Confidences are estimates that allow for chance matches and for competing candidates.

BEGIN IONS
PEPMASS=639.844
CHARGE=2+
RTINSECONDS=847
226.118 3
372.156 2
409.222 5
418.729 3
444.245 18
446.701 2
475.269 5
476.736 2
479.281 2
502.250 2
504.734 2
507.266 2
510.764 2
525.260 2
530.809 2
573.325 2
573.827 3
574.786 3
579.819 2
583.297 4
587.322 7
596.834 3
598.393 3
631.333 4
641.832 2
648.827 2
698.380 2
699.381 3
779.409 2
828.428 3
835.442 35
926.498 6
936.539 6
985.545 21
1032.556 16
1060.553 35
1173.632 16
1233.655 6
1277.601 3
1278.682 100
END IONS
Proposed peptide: ITERPTHPQLS [near certain]
Molecular formula: C55H91N17O18
Theoretical neutral mass: 1277.6728 Da
Explained intensity: 72%
Bonds covered: 6 of 10
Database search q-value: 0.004
Protein match: HlyD family secretion protein (BruAb2_0846, Q577E6)
Residues: 69-79
Protein's organism: Brucella abortus
Cleavage: one end was not made by the enzyme
Fragment assignments: b7-H2O(2+) (409.222); y4 (444.245); y10-NH3(2+) (574.786); y10(2+) (583.297); b10(2+) (587.322); parent-NH3(2+) (631.333); b6 (698.380); y7 (779.409); b7 (835.442); a9 (1032.556); b9 (1060.553); b10 (1173.632); parent (1278.682)

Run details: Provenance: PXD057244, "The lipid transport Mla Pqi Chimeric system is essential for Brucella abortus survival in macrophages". The specimen is from Brucella abortus. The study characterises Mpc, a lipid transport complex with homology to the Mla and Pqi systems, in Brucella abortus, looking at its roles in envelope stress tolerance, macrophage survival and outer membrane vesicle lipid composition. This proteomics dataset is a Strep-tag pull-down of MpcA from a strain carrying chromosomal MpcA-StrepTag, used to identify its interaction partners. Cells lysed with DDM buffer and sonicated; avidin blocking; MpcA-StrepTag affinity purification on MagStrep XT beads; FASP tryptic digestion; LC-MS/MS on a timsTOF Pro. Conditions of this sample: material: cell lysate; extract: Strep-tag affinity pull-down of MpcA (MagStrep XT beads). Proteolysis: trypsin. Note that the instrument was timsTOF Pro.